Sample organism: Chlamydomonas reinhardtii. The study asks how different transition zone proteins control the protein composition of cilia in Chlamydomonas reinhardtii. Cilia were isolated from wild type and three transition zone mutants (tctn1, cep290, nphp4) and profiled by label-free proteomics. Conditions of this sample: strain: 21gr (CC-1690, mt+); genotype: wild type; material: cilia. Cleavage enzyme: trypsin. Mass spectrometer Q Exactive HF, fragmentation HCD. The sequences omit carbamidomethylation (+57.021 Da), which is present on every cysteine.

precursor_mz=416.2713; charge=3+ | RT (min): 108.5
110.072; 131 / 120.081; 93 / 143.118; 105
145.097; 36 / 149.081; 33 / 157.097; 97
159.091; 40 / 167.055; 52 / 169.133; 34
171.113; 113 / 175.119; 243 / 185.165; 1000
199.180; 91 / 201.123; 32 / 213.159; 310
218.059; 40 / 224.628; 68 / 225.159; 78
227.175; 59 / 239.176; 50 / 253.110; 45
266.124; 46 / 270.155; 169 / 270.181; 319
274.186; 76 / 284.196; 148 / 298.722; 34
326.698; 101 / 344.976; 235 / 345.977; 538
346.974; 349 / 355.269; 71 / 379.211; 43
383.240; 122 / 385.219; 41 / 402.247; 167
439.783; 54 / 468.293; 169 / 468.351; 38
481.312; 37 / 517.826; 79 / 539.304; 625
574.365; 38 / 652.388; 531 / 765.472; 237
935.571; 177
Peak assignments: y1 +R (175.119), y2 +V (274.186), y3 +Q (402.247), y4 +H (539.304), y4++ (270.155), y5 +L (652.388), y5++ (326.698), y6 +L (765.472), y6++ (383.240), y7++ +L (439.783), y8 +G (935.571), y8++ (468.293), y9++ +V (517.826), y10++ +L (574.365), b2 +VL (213.159), y3-NH3 (385.219), a2 (185.165), int GL-CO (143.118), int VG (157.097), int GL (171.113), int LL-CO (199.180), int LL (227.175), int HQ (266.124), int LVG (270.181), int GLL (284.196), int LHQ (379.211), imm H (110.072)
Putative IDs:
* VLVGLLLHQVR 99%
Monoisotopic mass: 1245.7921 Da | Bond coverage: 10 of 10 | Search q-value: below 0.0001 | Measured neutral mass: 1245.792 Da | Order not fixed by the main ion series: none